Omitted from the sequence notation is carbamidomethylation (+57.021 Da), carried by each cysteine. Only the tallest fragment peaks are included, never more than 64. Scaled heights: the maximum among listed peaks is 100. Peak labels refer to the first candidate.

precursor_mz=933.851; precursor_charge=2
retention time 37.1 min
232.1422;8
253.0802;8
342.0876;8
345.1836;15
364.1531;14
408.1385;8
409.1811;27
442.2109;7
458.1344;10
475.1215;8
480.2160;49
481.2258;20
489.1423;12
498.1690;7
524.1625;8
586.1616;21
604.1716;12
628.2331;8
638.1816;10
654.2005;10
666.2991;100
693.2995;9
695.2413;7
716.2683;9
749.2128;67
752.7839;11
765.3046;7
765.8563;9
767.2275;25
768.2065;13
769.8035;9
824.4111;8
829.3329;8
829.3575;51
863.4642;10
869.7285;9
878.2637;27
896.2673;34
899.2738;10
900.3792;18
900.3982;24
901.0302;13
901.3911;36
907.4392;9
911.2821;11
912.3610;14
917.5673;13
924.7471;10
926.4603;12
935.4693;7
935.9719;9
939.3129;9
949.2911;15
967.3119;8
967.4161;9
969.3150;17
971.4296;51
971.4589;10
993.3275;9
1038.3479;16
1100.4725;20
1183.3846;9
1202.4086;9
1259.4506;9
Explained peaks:
345.1836	y3-CH4SO
408.1385	DYE internal
409.1811	y3
480.2160	y4
489.1423	b4
586.1616	b5-H2O
604.1716	b5
666.2991	y5
749.2128	b6-H2O
767.2275	b6
829.3575	y6
878.2637	b7-H2O
896.2673	b7
900.3982	y7
907.4392	y8-CH4SO
939.3129	a8
949.2911	b8-H2O
967.3119	b8
971.4296	y8
1038.3479	b9
1100.4725	y9
1183.3846	b10-H2O
Possible identities:
1. EDEDDYEAAYWASM(ox)R: almost certain
Mods: oxidation on M14 | Molecular formula: C79H107N19O32S | Explained intensity: 57% | Cleavages seen: 9 of 14 | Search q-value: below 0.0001 | Precursor neutral mass: 1865.687 Da | Order not shown by the fragments: E1-D4, S13-R15

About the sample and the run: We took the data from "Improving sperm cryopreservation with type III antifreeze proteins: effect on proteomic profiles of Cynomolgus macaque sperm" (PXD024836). Recorded for this sample: organism: Macaca fascicularis; material: sperm. Enzyme used for proteolysis: trypsin. The experiment used timsTOF Pro as its mass spectrometer.